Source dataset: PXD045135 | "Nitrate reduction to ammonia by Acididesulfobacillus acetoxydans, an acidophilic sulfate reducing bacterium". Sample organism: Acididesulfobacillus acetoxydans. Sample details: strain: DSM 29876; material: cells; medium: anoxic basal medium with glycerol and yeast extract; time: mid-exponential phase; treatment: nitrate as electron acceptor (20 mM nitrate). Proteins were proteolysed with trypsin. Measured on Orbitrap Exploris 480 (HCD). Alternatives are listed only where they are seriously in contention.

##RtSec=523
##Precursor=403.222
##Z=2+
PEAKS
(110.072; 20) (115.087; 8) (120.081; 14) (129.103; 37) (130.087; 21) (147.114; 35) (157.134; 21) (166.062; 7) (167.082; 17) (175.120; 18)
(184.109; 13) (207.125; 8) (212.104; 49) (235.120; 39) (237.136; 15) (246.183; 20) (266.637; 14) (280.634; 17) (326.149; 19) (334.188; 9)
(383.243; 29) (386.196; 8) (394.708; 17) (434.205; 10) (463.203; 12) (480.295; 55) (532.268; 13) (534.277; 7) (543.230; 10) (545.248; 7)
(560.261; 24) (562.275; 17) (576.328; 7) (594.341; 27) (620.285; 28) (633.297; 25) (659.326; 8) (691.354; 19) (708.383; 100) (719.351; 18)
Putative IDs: {"PNNPHVK": 0.99}
Chemical formula: C35H56N12O10 | Calculated monoisotopic mass: 804.4242 Da | Precursor neutral mass: 804.429 Da
Peaks accounted for:
110.072,immonium H
129.103,y1-H2O
130.087,y1-NH3
147.114,y1
184.109,a2
207.125,int(PH-CO)
212.104,b2
235.120,int(PH)
237.136,int(HV)
246.183,y2
280.634,b5(2+)
326.149,b3
334.188,int(PHV)
383.243,y3
394.708,parent-NH3(2+)
480.295,y4
532.268,a5
543.230,b5-NH3
560.261,b5
594.341,y5
659.326,b6
691.354,y6-NH3
708.383,y6